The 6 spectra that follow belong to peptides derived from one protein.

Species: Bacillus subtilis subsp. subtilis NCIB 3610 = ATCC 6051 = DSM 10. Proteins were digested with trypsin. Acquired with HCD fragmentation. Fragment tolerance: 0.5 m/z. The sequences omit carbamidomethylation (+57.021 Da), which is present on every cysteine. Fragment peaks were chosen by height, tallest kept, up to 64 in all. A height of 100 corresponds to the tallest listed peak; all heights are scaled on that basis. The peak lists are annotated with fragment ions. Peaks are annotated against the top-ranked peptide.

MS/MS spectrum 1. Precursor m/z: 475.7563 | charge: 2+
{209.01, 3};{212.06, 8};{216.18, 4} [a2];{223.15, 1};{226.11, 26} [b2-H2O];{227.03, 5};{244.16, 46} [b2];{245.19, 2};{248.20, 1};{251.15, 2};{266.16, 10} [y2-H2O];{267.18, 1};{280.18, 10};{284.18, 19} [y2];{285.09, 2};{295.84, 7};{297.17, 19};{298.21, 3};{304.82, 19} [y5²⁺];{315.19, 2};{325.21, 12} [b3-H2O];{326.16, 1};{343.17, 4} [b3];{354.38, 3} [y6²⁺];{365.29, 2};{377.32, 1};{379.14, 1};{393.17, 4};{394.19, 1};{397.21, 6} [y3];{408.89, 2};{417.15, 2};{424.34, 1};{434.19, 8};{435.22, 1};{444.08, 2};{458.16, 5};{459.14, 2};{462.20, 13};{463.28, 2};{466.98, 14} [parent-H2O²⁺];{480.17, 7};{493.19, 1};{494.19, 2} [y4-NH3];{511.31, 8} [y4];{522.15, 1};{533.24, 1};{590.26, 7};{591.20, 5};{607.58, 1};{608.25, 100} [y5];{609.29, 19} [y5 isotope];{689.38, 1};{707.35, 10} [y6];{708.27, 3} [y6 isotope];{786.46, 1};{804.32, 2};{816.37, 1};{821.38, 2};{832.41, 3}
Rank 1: ENVPNIHK, high

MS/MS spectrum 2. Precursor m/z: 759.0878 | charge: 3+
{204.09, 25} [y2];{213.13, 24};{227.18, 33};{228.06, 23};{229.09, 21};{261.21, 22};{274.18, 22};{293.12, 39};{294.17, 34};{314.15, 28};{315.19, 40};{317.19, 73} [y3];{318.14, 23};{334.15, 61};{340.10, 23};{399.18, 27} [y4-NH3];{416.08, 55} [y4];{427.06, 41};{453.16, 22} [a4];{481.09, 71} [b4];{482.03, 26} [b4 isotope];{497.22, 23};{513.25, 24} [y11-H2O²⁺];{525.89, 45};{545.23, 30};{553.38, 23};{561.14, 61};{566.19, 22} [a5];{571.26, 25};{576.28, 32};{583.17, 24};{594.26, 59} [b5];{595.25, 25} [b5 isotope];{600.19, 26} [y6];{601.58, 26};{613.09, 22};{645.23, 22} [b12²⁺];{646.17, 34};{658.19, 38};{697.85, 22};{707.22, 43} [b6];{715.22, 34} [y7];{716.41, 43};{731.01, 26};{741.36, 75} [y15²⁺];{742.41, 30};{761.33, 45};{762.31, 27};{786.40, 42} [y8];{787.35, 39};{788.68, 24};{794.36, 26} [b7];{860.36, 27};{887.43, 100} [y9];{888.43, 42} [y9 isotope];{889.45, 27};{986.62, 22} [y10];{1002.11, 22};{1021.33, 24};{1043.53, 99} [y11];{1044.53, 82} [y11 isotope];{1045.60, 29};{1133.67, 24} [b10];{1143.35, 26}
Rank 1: STYEIISPELVGVTADALVLGK, high

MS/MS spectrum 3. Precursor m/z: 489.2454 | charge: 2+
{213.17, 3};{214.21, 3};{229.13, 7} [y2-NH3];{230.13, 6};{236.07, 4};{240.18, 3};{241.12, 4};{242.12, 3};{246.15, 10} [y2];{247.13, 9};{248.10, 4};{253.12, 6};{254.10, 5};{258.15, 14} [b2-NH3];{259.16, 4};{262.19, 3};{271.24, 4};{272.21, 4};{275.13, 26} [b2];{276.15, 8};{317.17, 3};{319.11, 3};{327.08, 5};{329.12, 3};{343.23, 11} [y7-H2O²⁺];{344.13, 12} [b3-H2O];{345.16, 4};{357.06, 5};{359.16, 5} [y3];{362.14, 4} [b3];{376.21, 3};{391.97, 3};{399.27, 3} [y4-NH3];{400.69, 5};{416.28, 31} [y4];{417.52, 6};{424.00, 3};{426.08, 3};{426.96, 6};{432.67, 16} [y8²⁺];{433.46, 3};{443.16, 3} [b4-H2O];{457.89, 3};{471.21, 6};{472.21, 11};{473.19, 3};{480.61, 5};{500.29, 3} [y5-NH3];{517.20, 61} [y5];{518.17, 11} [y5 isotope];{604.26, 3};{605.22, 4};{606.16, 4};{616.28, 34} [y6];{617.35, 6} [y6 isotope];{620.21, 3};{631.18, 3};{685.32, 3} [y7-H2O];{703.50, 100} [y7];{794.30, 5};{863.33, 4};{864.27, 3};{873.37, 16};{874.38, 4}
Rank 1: NCSVTGLAR, high

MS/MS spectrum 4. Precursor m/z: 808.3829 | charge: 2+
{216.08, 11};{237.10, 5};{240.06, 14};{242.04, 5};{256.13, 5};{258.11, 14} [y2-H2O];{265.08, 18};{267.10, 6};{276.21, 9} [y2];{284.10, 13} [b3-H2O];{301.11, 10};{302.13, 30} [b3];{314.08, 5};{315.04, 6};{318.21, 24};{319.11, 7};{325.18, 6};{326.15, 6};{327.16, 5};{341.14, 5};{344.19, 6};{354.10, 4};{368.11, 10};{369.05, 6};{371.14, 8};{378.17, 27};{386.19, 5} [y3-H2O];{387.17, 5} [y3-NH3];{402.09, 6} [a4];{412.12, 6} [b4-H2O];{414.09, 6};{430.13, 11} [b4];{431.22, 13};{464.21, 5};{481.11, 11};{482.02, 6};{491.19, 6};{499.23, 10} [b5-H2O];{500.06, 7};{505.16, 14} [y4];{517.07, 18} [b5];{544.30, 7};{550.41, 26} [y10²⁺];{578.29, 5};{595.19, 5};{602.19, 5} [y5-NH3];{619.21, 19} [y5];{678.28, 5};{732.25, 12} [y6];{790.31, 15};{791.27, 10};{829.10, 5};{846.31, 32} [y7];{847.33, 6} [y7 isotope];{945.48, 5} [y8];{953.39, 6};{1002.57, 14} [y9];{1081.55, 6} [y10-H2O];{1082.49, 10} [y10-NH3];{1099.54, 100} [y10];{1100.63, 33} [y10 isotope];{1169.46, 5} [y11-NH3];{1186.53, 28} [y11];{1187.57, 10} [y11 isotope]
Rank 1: DGEQSPGVNLNTQEK, high

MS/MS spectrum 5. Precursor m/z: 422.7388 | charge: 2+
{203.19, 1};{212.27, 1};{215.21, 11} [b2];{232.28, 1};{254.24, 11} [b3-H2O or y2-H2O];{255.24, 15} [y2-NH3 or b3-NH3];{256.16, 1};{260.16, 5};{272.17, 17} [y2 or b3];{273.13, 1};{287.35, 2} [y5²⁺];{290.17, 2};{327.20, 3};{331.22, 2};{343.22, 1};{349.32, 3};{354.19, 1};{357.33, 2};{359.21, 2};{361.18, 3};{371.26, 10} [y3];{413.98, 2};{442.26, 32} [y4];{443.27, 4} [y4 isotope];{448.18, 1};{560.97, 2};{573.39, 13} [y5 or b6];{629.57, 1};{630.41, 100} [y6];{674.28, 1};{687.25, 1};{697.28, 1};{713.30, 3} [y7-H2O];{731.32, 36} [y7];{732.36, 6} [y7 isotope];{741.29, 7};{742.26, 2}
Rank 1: LTGMAVPR, high

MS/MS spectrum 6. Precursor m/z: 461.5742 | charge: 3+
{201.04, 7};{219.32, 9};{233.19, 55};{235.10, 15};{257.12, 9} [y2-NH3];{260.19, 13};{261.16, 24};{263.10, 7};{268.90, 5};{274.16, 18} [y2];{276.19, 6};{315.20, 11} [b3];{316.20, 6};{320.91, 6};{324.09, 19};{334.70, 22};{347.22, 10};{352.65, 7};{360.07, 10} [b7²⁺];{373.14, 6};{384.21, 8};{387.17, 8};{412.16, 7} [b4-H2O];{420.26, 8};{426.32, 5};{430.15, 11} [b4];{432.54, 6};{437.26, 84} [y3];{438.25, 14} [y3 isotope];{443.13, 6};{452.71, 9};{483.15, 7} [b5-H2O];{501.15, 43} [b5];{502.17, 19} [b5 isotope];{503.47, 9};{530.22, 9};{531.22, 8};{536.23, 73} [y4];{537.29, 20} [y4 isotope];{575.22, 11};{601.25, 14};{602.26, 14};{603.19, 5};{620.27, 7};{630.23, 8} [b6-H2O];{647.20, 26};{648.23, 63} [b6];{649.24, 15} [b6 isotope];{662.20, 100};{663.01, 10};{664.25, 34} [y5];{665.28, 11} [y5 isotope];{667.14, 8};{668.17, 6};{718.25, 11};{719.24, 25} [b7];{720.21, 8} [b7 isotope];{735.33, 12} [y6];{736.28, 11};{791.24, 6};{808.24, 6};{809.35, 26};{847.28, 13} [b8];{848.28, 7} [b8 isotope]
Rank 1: KGEDAFAQVYVR, high

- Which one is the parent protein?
  2-isopropylmalate synthase (leuA, P94565).

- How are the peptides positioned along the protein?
  DGEQSPGVNLNTQEK (13-27), NCSVTGLAR (66-74), ENVPNIHK (188-195), LTGMAVPR (275-282), STYEIISPELVGVTADALVLGK (308-329), KGEDAFAQVYVR (457-468).

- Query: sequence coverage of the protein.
  74 of 518 amino acid residues (14%).